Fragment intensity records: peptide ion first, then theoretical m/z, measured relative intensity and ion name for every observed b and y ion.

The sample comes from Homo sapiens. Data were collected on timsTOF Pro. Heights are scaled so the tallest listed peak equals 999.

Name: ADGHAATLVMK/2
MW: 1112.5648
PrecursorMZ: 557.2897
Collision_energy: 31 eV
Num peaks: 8
381.152 52 b4
452.189 505 b5
523.226 999 b6
624.274 511 b7
733.428 337 y7
737.358 854 b8
836.426 511 b9
927.508 325 y9

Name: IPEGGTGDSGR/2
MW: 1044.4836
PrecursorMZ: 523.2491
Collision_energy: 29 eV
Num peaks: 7
434.199 388 y4
491.221 731 y5
612.299 522 b7
649.290 283 y7
706.311 999 y8
835.354 783 y9
871.379 693 b10

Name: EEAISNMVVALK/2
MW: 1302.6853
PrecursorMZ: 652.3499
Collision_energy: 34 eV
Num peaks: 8
259.092 558 b2
260.197 268 y2
331.234 999 y3
660.411 742 y6
861.486 273 y8
874.398 229 b8
974.570 419 y9
1045.607 363 y10

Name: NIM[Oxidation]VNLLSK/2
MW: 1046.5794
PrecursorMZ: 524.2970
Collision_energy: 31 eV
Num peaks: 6
228.134 286 b2
234.145 398 y2
375.170 539 b3
474.238 417 b4
814.449 404 b7
820.460 999 y7

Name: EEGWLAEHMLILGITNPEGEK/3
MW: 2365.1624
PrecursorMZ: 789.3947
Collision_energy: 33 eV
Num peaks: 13
472.738 59 y9++
542.232 999 b9++
559.272 600 y5
655.316 810 b11++
673.315 699 y6
711.858 607 b12++
774.363 477 y7
876.453 771 y16++
887.447 464 y8
944.468 483 y9
952.416 464 b8
1057.552 366 y10
1196.541 333 b10

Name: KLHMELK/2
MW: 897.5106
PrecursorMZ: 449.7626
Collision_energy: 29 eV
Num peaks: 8
260.197 999 y2
379.245 222 b3
389.239 251 y3
520.280 310 y4
639.328 317 b5
657.339 591 y5
752.412 328 b6
770.423 310 y6

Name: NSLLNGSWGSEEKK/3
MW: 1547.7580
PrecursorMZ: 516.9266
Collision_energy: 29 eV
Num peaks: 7
404.250 603 y3
674.349 837 y12++
863.426 837 y7
950.458 999 y8
1007.479 747 y9
1121.522 585 y10
1234.606 549 y11